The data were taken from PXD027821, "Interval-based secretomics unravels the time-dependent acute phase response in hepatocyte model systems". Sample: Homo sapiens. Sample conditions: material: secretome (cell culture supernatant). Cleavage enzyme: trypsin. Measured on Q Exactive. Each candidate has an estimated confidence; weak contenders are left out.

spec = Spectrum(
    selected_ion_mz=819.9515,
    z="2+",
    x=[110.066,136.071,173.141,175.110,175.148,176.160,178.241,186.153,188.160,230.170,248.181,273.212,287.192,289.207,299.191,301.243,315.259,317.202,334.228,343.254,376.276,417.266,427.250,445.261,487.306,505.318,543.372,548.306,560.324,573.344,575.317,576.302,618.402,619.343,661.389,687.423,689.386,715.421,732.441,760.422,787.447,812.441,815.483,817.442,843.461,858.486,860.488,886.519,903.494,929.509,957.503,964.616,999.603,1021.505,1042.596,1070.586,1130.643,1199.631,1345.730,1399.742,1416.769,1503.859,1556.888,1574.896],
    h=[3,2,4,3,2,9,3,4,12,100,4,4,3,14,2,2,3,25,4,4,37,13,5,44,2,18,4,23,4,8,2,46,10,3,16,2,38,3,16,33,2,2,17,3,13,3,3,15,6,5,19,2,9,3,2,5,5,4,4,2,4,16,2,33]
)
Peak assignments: 230.170 = intact tag, 576.302 = b3, 445.261 = b2, 689.386 = b4, 376.276 = y1, 760.422 = b5, 317.202 = b1, 548.306 = a3, 957.503 = b7-CH4SO, 505.318 = y2, 815.483 = y5-CH4SO, 661.389 = a4, 732.441 = y4, 886.519 = y6-CH4SO, 289.207 = a1, 843.461 = b6-CH4SO, 417.266 = a2, 618.402 = y3, 999.603 = y7-CH4SO, 1130.643 = y8-CH4SO, 427.250 = b2-H2O, 1070.586 = b8-CH4SO, 1199.631 = b9-CH4SO, 1021.505 = b7, 715.421 = y4-NH3, 487.306 = y2-H2O
Best hit: (tmt)-SQMLAM(ox)NIEK(tmt)
P(correct): 0.99
Not ruled out: none in contention
Molecular formula: C64[13C]8H125N15[15N]2O21S2
Calculated mass: 1637.8886 Da
Bonds covered: 9 of 9
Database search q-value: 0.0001
Neutral mass: 1637.888 Da